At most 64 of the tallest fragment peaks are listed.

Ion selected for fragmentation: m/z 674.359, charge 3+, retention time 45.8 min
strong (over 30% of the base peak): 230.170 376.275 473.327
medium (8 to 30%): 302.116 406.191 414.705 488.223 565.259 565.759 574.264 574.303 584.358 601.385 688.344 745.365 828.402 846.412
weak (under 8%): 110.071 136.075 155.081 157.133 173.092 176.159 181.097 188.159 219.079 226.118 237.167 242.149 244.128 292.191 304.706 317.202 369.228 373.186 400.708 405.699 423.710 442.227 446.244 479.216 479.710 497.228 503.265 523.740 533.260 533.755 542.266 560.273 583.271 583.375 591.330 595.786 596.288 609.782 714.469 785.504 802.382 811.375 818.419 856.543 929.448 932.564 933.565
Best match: [TMT6plex]-SEGANGTM[Oxidation]ATAAIQPK[TMT6plex], high, 99%
Formula: C79[13C]8H147N21[15N]2O29S; Calculated monoisotopic mass: 2020.0665 Da; Backbone bonds with an ion: 13 of 15; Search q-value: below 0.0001; Protein: SH3 domain-containing kinase-binding protein 1 (Sh3kbp1, Q8R550); Position in protein: 237-252; Organism: Mus musculus; Observed mass: 2020.055 Da; Order not shown by the fragments: M8-T10
Assigned peaks: y1 376.275 | y2 473.327 | y2++ 237.167 | y3 601.385 | y4 714.469 | y5 785.504 | y6 856.543 | b1 317.202 | b2 446.244 | b3 503.265 | b4 574.303 | b5 688.344 | b6 745.365 | b7 846.412 | y3-H2O 583.375 | y3-NH3 584.358 | b7-H2O 828.402 | b8-CH4SO 929.448 | a7 818.419 | int. AT-H2O 155.081 | int. AT 173.092 | int. M[Oxidation]A 219.079 | int. QP 226.118 | int. IQ 242.149 | int. ATA 244.128 | cleaved tag 230.170

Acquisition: Organism of origin: Mus musculus. Sample details: material: CD4+ T cell blasts; extract: streptavidin affinity purification; mixed: p110δ-AviTag vs control pull-down, unstimulated vs TCR-stimulated. The proteins were cleaved with trypsin. Setup: Q Exactive Plus, HCD.